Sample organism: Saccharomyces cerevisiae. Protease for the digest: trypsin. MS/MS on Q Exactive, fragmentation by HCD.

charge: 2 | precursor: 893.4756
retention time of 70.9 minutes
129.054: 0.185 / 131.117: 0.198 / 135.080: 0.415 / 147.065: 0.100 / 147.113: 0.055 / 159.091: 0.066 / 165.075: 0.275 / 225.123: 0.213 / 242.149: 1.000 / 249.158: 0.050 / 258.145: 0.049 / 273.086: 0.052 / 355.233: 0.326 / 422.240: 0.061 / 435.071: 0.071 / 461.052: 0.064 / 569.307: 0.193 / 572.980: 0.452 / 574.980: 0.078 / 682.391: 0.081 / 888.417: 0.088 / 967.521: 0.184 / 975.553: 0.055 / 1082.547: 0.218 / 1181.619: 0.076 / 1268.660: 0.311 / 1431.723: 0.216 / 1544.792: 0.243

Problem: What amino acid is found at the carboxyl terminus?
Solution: That is lysine (K).

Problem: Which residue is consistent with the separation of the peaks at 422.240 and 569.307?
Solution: The gap amounts to 147.067; the matching residue is phenylalanine (F) at residue mass 147.068.

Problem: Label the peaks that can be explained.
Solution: 147.113 (y1), 225.123 (b2-NH3), 242.149 (b2), 258.145 (y2-NH3), 355.233 (b3), 422.240 (y3), 569.307 (y4), 682.391 (y5), 967.521 (y8), 1082.547 (y9), 1181.619 (y10), 1268.660 (y11), 1431.723 (y12), 1544.792 (y13)

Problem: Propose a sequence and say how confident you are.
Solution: IQLYSVDGEVLFFQK, probability 0.99

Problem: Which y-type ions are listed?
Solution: y1, y3, y4, y5, y8, y9, y10, y11, y12 and y13.

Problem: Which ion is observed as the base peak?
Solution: m/z 242.149 corresponds to b2, i.e. the first 2 residues (IQ), charge 1+.